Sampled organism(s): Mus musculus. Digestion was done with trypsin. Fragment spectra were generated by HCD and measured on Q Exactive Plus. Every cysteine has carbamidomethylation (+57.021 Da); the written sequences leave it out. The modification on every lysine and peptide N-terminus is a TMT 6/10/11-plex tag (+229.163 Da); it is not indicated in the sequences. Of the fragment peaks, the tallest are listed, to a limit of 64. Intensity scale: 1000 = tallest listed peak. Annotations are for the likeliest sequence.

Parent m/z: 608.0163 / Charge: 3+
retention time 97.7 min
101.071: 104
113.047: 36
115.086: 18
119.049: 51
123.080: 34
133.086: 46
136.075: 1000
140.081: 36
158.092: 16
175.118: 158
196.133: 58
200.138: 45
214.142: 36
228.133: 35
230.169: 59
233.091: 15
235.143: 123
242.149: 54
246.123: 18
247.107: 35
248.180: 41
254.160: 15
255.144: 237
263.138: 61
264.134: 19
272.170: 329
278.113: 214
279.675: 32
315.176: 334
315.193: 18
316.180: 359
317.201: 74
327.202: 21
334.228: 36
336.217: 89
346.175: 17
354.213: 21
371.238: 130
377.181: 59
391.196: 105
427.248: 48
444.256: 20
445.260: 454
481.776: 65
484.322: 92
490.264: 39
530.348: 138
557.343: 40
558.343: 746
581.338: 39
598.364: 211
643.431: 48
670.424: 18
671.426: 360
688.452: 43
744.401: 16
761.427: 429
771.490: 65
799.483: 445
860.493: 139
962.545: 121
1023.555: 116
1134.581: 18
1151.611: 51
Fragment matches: imm(Q) 101.071, imm(Y) 136.075, y1-NH3 158.092, y1 175.118, NL-CO internal 200.138, NL internal 228.133, whole tag 230.169, YV-CO internal 235.143, QL internal 242.149, y2-H2O 254.160, y2-NH3 255.144, YV internal 263.138, y2 272.170, YN internal 278.113, b1 317.201, NLV internal 327.202, y3-NH3 354.213, y3 371.238, VYN internal 377.181, QYV internal 391.196, b2-H2O 427.248, b2 445.260, y4 484.322, VYNL internal 490.264, a3 530.348, b3 558.343, y5-NH3 581.338, y5 598.364, a4 643.431, b4 671.426, y6-NH3 744.401, y6 761.427, a5 771.490, b5 799.483, y7 860.493, b6 962.545, y8 1023.555, y9-NH3 1134.581, y9 1151.611
Proposed peptide: SQLLQYVYNLVPR - confident, 99%
Mods: only the fixed ones
Theoretical neutral mass: 1821.0352 Da
Precursor mass error: -4.4 ppm
Explained intensity: 81%
Backbone bonds with an ion: 12 of 12
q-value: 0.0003
Source protein: DNA replication licensing factor MCM4 (Mcm4, P49717)
Organism: Mus musculus
Order taken from the database: none